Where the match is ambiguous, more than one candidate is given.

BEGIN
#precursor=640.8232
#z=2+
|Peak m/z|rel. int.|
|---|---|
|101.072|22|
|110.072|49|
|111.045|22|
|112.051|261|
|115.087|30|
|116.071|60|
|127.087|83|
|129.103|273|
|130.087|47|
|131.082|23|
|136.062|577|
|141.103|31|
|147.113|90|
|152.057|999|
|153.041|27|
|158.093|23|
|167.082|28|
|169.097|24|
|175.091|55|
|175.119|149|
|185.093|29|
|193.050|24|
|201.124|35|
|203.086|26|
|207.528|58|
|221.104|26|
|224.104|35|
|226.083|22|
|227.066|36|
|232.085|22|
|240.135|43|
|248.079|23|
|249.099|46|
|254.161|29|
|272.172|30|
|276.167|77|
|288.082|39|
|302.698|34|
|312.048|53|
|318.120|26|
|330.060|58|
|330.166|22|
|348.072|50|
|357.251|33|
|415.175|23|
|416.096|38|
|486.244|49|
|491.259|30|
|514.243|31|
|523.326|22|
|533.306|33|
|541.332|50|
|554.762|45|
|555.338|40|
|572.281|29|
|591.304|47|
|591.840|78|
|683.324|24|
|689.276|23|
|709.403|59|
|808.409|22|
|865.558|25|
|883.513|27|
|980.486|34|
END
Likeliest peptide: (pyro)-QHS(ph)PVKPSPLK - fairly confident, 90%
Molecular formula: C55H90N15O18P
Error: -0.6 ppm
Share of listed intensity explained: 20%
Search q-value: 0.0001
From protein: Nuclear rim protein 1 (NCU04386, Q7RZ86)
Position in protein: 456-466
Precursor neutral mass: 1279.632 Da
Order not fixed by the main ion series: Q1-H2, P4-K6, P7-S8, P9-L10
Marked peaks: 101.072 [imm(Q)], 110.072 [imm(H)], 129.103 [y1-H2O], 130.087 [y1-NH3], 147.113 [y1], 221.104 [a2], 249.099 [b2], 318.120 [b3-H3PO4], 357.251 [y3], 415.175 [b4-H3PO4], 416.096 [b3], 514.243 [b5-H3PO4], 523.326 [y5-H2O], 541.332 [y5], 591.840 [precursor-H3PO4++], 865.558 [y8]

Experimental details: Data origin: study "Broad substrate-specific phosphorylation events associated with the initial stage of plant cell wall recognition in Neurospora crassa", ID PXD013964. This one is from Neurospora crassa. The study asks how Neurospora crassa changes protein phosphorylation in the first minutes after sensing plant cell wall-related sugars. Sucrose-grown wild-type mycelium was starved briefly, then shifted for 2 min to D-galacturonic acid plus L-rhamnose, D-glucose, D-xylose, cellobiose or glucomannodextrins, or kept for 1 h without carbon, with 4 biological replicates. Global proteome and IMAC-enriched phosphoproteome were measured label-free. Sample details: strain: FGSC 2489; genotype: wild type; medium: Vogel's salts, pre-grown on 2% sucrose; treatment: D-xylose; dose: 2 mM; time: 2 minute; extract: IMAC phosphopeptide enrichment. Proteolysis was carried out with trypsin. Instrument used: Q Exactive.